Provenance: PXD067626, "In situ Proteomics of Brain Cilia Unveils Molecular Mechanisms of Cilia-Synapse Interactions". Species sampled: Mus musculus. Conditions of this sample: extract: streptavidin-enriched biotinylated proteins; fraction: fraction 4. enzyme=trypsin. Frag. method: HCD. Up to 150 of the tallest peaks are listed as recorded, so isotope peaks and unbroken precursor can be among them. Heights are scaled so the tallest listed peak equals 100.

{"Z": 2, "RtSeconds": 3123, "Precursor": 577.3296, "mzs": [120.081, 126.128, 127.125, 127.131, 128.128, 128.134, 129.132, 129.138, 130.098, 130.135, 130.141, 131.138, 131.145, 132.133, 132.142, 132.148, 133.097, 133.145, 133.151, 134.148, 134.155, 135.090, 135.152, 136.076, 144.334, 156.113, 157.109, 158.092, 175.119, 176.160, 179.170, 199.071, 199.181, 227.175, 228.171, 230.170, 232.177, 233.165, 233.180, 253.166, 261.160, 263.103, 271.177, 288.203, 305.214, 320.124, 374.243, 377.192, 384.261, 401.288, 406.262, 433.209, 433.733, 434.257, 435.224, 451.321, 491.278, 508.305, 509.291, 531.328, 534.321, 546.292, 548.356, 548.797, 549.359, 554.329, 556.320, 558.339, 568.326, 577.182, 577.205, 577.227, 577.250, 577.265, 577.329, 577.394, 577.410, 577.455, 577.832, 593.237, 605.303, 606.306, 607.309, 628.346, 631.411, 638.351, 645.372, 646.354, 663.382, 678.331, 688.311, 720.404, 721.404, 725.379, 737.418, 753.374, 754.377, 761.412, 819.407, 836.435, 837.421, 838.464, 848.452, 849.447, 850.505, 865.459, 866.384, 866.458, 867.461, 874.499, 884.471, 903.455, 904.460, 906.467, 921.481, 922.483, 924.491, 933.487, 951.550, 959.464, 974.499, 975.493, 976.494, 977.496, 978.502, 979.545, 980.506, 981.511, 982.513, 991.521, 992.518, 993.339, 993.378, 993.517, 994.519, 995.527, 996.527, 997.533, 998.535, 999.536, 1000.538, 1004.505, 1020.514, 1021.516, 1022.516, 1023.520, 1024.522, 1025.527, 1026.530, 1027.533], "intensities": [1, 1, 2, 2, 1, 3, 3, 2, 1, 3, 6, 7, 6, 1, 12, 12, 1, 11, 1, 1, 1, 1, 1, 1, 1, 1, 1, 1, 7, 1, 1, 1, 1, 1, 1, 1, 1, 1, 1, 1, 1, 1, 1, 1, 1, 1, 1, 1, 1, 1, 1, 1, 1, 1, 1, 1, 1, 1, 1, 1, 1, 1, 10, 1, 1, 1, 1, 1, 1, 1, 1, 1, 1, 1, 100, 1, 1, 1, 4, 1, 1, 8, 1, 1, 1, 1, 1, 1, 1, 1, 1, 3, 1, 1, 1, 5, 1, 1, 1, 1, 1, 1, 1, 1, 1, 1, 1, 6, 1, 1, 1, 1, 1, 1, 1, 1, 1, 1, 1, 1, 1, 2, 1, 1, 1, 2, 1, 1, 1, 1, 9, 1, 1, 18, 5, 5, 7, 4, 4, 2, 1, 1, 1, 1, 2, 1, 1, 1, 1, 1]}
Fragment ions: 120.081 imm(F), 126.128 reporter, 127.125 reporter, 127.131 reporter, 128.128 reporter, 128.134 reporter, 129.132 reporter, 129.138 reporter, 130.135 reporter, 130.141 reporter, 131.138 reporter, 131.145 reporter, 132.142 reporter, 132.148 reporter, 133.145 reporter, 133.151 reporter, 134.148 reporter, 134.155 reporter, 135.152 reporter, 157.109 y1-H2O, 158.092 y1-NH3, 175.119 y1, 199.181 internal-LL-CO, 227.175 internal-LL, 233.165 internal-FL-CO, 261.160 internal-FL, 263.103 internal-DF, 271.177 y2-NH3, 288.203 y2, 305.214 cleaved tag, 320.124 internal-GDF, 374.243 internal-FLL, 384.261 y3-NH3, 401.288 y3, 406.262 a1, 433.209 internal-GDFL, 434.257 b1, 491.278 b2, 531.328 y4-NH3, 548.356 y4, 549.359 y4 13C, 568.326 prec-H2O++, 577.329 prec++, 606.306 b3, 607.309 b3 13C, 645.372 y5-H2O, 646.354 y5-NH3, 663.382 y5, 720.404 y6, 721.404 y6 13C, 725.379 a4, 753.374 b4, 754.377 b4 13C, 838.464 a5, 848.452 b5-H2O, 866.458 b5, 867.461 b5 13C, 951.550 a6, 979.545 b6
Candidates:
1. (+304.21)-EGDFLLR (favoured, 65%)
2. (+304.21)-EGDFLIR (outside chance, 30%)
The I/L forms fit the peaks equally well.
Observed mass: 1152.645 Da